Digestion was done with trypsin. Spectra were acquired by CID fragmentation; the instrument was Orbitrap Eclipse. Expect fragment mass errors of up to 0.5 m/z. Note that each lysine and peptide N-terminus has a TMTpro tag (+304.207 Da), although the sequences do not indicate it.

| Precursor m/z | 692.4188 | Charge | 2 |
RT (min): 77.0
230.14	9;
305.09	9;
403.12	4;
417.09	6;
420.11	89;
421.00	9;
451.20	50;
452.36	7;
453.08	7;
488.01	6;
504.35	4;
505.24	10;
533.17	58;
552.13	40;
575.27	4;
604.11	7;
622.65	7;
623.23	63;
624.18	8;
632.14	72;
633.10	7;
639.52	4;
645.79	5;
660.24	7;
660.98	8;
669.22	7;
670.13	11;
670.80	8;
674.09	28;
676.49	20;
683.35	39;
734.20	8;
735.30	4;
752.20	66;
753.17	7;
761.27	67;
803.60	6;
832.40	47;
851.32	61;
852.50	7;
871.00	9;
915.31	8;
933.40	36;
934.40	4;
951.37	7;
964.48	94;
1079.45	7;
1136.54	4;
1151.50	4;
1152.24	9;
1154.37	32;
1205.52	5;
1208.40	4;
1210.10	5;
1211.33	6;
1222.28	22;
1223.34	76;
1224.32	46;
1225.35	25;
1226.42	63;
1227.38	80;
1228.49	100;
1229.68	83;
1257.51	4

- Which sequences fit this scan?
  DIVEATK [very high]

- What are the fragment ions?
  420.11 (b1), 421.00 (b1 M+1), 451.20 (y1), 452.36 (y1 M+1), 505.24 (a2), 533.17 (b2), 552.13 (y2), 604.11 (a3), 623.23 (y3), 624.18 (y3 M+1), 632.14 (b3), 633.10 (b3 M+1), 683.35 (p-H2O(2+)), 734.20 (y4-H2O), 752.20 (y4), 753.17 (y4 M+1), 761.27 (b4), 832.40 (b5), 851.32 (y5), 852.50 (y5 M+1), 915.31 (b6-H2O), 933.40 (b6), 934.40 (b6 M+1), 964.48 (y6)

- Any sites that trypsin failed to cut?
  It has none.